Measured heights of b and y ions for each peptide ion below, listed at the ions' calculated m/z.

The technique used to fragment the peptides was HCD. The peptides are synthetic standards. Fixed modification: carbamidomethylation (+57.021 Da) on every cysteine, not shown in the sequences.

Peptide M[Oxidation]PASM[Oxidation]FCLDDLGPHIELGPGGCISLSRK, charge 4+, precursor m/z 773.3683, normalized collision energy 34
147.113: 122 = y1+
245.095: 207 = b2+
252.169: 33 = y4++
295.685: 102 = y5++
303.214: 23 = y2+
316.133: 148 = b3+
352.227: 64 = y6++
390.246: 165 = y3+
403.165: 51 = b4+
432.242: 68 = y7++
460.753: 54 = y8++
503.330: 232 = y4+
537.790: 177 = y10++
550.200: 59 = b5+
566.301: 107 = y11++
574.310: 40 = y16+++
590.362: 1000 = y5+
593.317: 51 = y17+++
622.843: 30 = y12++
631.012: 49 = y18+++
669.354: 35 = y19+++
687.364: 30 = y13++
697.268: 39 = b6+
703.446: 345 = y6+
745.391: 26 = y21+++
860.962: 33 = y16++
863.477: 109 = y7+
889.473: 101 = y17++
920.498: 103 = y8+
946.015: 81 = y18++
949.459: 48 = y26+++
977.520: 188 = y9+
1003.528: 56 = y19++
1008.947: 52 = b18++
1061.042: 95 = y20++
1074.572: 94 = y10+
1117.583: 91 = y21++
1131.594: 97 = y11+
1197.599: 44 = y22++
1373.721: 47 = y13+

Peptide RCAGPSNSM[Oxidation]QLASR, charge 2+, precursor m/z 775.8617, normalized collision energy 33
175.119: 1000 = y1+
262.151: 141 = y2+
333.188: 163 = y3+
388.176: 191 = b3+
553.229: 167 = b10++
574.331: 157 = y5+
721.366: 166 = y6+
830.357: 171 = b8+
977.393: 147 = b9+
1234.584: 169 = y12+
1376.604: 149 = b13+

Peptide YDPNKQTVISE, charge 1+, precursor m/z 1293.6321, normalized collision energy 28
235.092: 10 = y2+
376.150: 13 = b3+
490.193: 46 = b4+
618.288: 135 = b5+
676.351: 36 = y6+
746.347: 423 = b6+
804.446: 122 = y7+
847.394: 267 = b7+
918.489: 80 = y8+
946.463: 644 = b8+
1015.542: 1000 = y9+
1059.547: 597 = b9+
1130.569: 25 = y10+
1146.579: 159 = b10+

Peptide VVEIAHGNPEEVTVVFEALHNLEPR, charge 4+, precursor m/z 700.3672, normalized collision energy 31
175.119: 63 = y1+
199.144: 600 = b2+
272.172: 1000 = y2+
328.187: 144 = b3+
383.204: 164 = y6++
401.214: 118 = y3+
410.719: 74 = b8++
439.746: 58 = y7++
441.271: 19 = b4+
459.246: 37 = b9++
475.261: 134 = y12+++
475.264: 134 = y8++
512.308: 23 = b5+
514.298: 101 = y4+
523.767: 121 = b10++
539.786: 137 = y9++
588.288: 204 = b11++
613.320: 521 = y10++
628.341: 355 = y5+
637.822: 27 = b12++
649.367: 57 = b6+
660.346: 83 = y17+++
662.854: 707 = y11++
688.346: 114 = b13++
698.360: 10 = y18+++
706.388: 42 = b7+
712.388: 318 = y12++
737.880: 8 = b14++
762.390: 6 = b21+++
762.912: 478 = y13++
763.054: 83 = y20+++
765.400: 543 = y6+
786.733: 48 = y21+++
787.415: 51 = b15++
812.446: 171 = y14++
820.431: 621 = b8+
824.427: 41 = y22+++
867.442: 195 = y23+++
876.968: 162 = y15++
878.484: 216 = y7+
900.464: 55 = y24+++
941.489: 23 = y16++
949.521: 250 = y8+
990.015: 87 = y17++
1046.526: 136 = b10+
1047.037: 16 = y18++
1075.547: 58 = y19++
1078.564: 195 = y9+
1144.077: 18 = y20++
1175.569: 258 = b11+
1179.595: 9 = y21++
1225.632: 285 = y10+
1274.638: 41 = b12+
1324.701: 147 = y11+
1375.685: 29 = b13+
1423.769: 25 = y12+
1524.817: 30 = y13+

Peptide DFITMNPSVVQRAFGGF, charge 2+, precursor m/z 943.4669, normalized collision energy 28
166.086: 69 = y1+
223.108: 37 = y2+
263.103: 393 = b2+
280.129: 58 = y3+
376.187: 230 = b3+
427.198: 54 = y4+
477.234: 283 = b4+
498.235: 22 = y5+
582.812: 110 = y11++
608.275: 59 = b5+
639.833: 26 = y12++
654.336: 95 = y6+
722.318: 84 = b6+
730.372: 12 = b13++
755.877: 26 = y14++
782.394: 140 = y7+
803.906: 16 = b14++
812.419: 12 = y15++
881.463: 261 = y8+
980.531: 68 = y9+
1067.563: 73 = y10+
1164.616: 1000 = y11+
1278.659: 352 = y12+
1388.699: 16 = b12+
1409.699: 120 = y13+
1459.736: 20 = b13+
1510.747: 108 = y14+
1606.805: 17 = b14+

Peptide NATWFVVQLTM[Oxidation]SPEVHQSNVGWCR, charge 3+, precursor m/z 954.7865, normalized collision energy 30
175.119: 286 = y1+
186.087: 762 = b2+
287.135: 525 = b3+
335.150: 142 = y2+
473.214: 115 = b4+
578.250: 683 = y4+
620.283: 134 = b5+
677.319: 158 = y5+
719.351: 170 = b6+
734.841: 562 = y12++
778.357: 578 = y13++
791.362: 125 = y6+
851.875: 304 = y14++
878.394: 879 = y7+
902.399: 779 = y15++
958.941: 688 = y16++
1006.452: 754 = y8+
1022.970: 667 = y17++
1072.504: 1000 = y18++
1122.038: 648 = y19++
1143.511: 979 = y9+
1195.573: 615 = y20++
1242.580: 310 = y10+
1288.612: 168 = y21++
1468.675: 710 = y12+
1555.707: 330 = y13+

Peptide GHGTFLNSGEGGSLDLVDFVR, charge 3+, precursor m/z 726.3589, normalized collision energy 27
175.119: 182 = y1+
195.088: 60 = b2+
274.187: 65 = y2+
407.696: 60 = b8++
421.256: 153 = y3+
500.225: 92 = b5+
500.728: 80 = b10++
536.283: 583 = y4+
601.265: 145 = b13++
613.309: 257 = b6+
635.351: 664 = y5+
657.807: 67 = b14++
715.321: 214 = b15++
748.435: 449 = y6+
814.384: 174 = b8+
863.462: 1000 = y7+
871.406: 166 = b9+
976.546: 355 = y8+
1000.448: 254 = b10+
1063.578: 341 = y9+
1114.491: 76 = b12+
1120.600: 166 = y10+
1177.621: 364 = y11+
1201.523: 82 = b13+

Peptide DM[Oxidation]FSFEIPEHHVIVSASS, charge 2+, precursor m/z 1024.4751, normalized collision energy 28
193.082: 80 = y2+
263.070: 516 = b2+
351.151: 33 = y4+
410.138: 300 = b3+
450.219: 119 = y5+
497.170: 179 = b4+
563.304: 83 = y6+
644.238: 40 = b5+
693.793: 192 = b11++
743.327: 461 = b12++
773.281: 400 = b6+
776.394: 44 = y14++
799.431: 68 = y8+
799.869: 444 = b13++
849.403: 575 = b14++
886.365: 208 = b7+
892.919: 181 = b15++
893.444: 149 = y16++
928.438: 132 = b16++
936.490: 93 = y9+
971.954: 163 = b17++
1065.532: 48 = y10+
1162.585: 1000 = y11+
1275.669: 196 = y12+
1404.712: 117 = y13+
1485.647: 58 = b12+

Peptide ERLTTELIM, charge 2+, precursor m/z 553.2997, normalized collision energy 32
150.058: 295 = y1+
263.142: 116 = y2+
286.151: 9 = b2+
365.690: 27 = b6++
399.235: 17 = b3+
422.232: 9 = b7++
500.283: 17 = b4+
601.330: 31 = b5+
730.373: 801 = b6+
843.457: 1000 = b7+
956.541: 218 = b8+

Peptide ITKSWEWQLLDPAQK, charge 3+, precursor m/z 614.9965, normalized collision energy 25
147.113: 65 = y1+
215.139: 160 = b2+
222.134: 13 = y4++
275.171: 50 = y2+
279.648: 7 = y5++
308.676: 4 = b5++
336.190: 32 = y6++
343.234: 38 = b3+
346.208: 24 = y3+
373.198: 18 = b6++
392.732: 70 = y7++
430.266: 24 = b4+
443.261: 1000 = y4+
456.761: 38 = y8++
466.237: 141 = b7++
530.267: 310 = b8++
549.801: 66 = y9++
558.288: 483 = y5+
586.809: 127 = b9++
616.345: 45 = b5+
643.351: 19 = b10++
671.372: 782 = y6+
700.864: 22 = b11++
707.362: 6 = y11++
745.388: 250 = b6+
750.878: 5 = y12++
784.456: 759 = y7+
784.909: 7 = b13++
814.925: 128 = y13++
848.938: 14 = b14++
865.449: 149 = y14++
912.515: 146 = y8+
931.467: 140 = b7+
1059.526: 166 = b8+
1098.594: 19 = y9+
1172.610: 58 = b9+
1285.694: 4 = b10+
1400.721: 6 = b11+
1500.748: 4 = y12+